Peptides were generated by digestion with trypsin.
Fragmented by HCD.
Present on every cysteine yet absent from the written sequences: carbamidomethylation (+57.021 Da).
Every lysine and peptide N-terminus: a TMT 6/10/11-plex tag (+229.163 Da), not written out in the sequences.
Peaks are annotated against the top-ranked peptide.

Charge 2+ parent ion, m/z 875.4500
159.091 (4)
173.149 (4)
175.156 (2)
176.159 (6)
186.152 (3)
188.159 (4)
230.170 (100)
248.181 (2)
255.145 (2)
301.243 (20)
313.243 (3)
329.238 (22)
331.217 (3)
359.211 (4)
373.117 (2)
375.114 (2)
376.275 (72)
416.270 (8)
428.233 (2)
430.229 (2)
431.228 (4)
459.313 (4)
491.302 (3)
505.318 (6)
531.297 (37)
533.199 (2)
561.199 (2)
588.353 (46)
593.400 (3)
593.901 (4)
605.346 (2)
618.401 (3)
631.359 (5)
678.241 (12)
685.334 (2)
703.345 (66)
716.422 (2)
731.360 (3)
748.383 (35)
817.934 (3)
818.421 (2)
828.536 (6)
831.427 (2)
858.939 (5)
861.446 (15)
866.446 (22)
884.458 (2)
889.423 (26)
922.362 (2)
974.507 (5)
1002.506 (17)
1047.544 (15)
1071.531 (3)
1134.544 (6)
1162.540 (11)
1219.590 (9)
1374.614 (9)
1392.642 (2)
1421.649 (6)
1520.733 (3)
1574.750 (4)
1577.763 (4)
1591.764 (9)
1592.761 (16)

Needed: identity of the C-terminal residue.
Lysine, symbol K.

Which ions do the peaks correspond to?
immonium W = 159.091; tag ion = 230.170; a1 = 301.243; b1 = 329.238; internal CPD = 373.117; internal SDGD = 375.114; y1 = 376.275; b2 = 416.270; y2 = 491.302; b3 = 531.297; y3 = 588.353; b5-H2O = 685.334; b5 = 703.345; y4-NH3 = 731.360; y4 = 748.383; parent-H2O 2+ = 866.446; b6 = 889.423; a7 = 974.507; b7 = 1002.506; y6 = 1047.544; a8 = 1134.544; b8 = 1162.540; y8 = 1219.590; b10 = 1374.614; y10 = 1421.649

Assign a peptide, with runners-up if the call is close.
VSDGDWICPDK
Conf.: 99%